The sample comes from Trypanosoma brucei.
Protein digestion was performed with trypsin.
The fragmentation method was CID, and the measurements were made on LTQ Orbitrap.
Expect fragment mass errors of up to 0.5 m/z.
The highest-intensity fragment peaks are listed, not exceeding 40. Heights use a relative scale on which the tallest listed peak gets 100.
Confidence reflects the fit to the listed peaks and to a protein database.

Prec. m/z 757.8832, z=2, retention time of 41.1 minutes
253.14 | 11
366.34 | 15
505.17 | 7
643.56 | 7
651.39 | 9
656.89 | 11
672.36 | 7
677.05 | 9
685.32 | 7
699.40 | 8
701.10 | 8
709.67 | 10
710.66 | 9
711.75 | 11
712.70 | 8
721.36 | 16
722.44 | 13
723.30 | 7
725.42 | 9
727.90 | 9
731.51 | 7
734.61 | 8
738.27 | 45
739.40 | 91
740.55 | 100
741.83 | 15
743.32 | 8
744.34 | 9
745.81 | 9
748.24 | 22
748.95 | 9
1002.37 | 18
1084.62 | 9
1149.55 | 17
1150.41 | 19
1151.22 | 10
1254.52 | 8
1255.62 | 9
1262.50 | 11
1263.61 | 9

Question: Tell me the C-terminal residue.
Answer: K, that is, lysine.

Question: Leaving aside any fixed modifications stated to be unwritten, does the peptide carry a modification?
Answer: No, none to report.

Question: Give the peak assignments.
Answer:
672.36	y_7
1002.37	y_10 +NTD
1149.55	y_11 +F
1262.50	y_12 +L
253.14	b_2 +DH
366.34	b_3 +L
1084.62	b_10
1254.52	b_12 +AV
748.95	prec-H2O^2
1263.61	y_12 iso1

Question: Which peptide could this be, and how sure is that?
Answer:
1. DHLFNTDLGAAVNK, confident

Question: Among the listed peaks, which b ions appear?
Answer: b2, b3, b10 and b12.

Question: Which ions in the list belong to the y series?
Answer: y7, y10, y11 and y12.